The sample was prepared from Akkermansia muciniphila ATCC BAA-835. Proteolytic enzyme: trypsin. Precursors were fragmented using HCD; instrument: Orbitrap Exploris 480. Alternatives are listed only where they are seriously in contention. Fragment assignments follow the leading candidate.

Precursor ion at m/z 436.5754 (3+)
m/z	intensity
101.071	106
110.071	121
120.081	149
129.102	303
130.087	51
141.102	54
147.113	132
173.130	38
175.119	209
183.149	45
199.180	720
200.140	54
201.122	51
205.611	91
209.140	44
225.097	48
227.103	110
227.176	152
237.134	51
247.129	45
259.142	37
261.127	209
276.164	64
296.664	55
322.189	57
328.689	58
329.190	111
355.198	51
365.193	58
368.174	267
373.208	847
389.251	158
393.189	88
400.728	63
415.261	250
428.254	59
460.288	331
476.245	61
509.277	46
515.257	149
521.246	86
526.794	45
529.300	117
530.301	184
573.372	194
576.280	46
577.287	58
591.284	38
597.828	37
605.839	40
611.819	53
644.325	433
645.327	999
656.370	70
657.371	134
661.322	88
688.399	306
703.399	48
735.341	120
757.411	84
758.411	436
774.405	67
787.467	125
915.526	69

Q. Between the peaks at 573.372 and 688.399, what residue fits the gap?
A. Observed difference: 115.027. Matching residue: aspartate (D). Residue mass: 115.027.

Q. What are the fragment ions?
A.
Imm-Q 101.071
Imm-H 110.071
a2 141.102
y1 175.119
y2-NH3 259.142
b5(2+) 261.127
y2 276.164
a4 365.193
b7(2+) 368.174
y3 389.251
b4 393.189
y4 460.288
b5 521.246
y9(2+) 526.794
y5 573.372
y6 688.399
b7 735.341
y7 787.467
y8 915.526

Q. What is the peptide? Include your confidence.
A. PASHQVDIALTR (very strong)